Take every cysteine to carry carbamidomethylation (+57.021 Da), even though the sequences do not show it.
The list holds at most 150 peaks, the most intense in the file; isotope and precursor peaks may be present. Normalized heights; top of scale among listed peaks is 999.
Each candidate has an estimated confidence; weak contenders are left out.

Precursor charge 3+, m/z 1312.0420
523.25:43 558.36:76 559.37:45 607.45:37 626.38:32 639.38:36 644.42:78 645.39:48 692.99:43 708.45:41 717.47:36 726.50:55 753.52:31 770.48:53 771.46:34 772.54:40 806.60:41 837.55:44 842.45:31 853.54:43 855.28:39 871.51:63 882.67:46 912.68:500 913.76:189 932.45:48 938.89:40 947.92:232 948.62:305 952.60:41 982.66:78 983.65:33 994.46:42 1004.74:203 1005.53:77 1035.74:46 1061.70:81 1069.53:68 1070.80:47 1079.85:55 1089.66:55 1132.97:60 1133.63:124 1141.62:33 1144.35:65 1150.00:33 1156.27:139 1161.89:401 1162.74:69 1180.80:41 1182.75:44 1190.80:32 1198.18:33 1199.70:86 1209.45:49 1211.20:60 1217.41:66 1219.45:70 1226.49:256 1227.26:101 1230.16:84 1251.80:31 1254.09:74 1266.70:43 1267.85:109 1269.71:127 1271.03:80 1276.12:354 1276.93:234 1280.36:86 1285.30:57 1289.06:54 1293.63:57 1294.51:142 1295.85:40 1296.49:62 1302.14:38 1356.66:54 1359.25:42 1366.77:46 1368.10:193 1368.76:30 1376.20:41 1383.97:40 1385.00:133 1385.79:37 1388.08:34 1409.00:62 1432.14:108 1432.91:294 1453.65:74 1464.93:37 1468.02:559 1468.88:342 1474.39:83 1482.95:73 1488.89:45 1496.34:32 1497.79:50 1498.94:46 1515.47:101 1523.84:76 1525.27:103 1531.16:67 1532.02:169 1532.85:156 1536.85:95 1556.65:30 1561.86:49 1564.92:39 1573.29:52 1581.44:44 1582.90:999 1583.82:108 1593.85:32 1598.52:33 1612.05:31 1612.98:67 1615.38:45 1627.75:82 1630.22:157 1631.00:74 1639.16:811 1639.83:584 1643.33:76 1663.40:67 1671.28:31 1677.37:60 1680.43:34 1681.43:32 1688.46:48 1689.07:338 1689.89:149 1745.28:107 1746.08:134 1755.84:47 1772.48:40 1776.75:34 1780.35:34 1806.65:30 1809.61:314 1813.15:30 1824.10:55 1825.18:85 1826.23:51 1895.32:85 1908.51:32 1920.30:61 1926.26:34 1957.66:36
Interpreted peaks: 644.42 is y6 | 772.54 is y7 | 1069.53 is y10 | 1269.71 is y12 | 1497.79 is y14 | 1825.18 is y17 | 948.62 is y18++ | 1061.70 is y20++ | 1133.63 is y22++ | 1161.89 is y23++ | 1226.49 is y24++ | 1368.10 is y27++ | 912.68 is y27+++ | 1432.91 is y28++ | 1582.90 is y31++ | 1639.16 is y32++ | 1689.07 is y33++ | 1745.28 is y34++ | 1809.61 is y35++ | 558.36 is b5 | 770.48 is b7 | 871.51 is b8 | 1199.70 is b11 | 1482.95 is b14 | 1755.84 is b17 | 1525.27 is b30++ | 639.38 is b6-H2O | 1276.12 is y25++ or b25++ | 1468.02 is b29-H2O++ or y29++ | 771.46 is b7 iso1 | 1498.94 is y14 iso1 | 1826.23 is y17 iso1
Proposed sequence: NTTQLVLTQAEIAVEGSGLLAPQ[Deamidated]TIDISSPIKPGDEVK
Posterior probability: 0.55
Close rivals: NTTQLVLTQAEIAVEGSGLLAPQTIDISSPIKPGDEVK picked at isotope +1 (confidence 0.15)
Measured neutral mass: 3933.104 Da

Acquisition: The biological source of the sample is Magallana gigas. Conditions of this sample: material: gill mitochondria; extract: phosphoprotein-enriched mitochondrial proteins. Peptides were produced with trypsin as the protease. Low-resolution MS/MS; allow 0.5 m/z on fragment masses.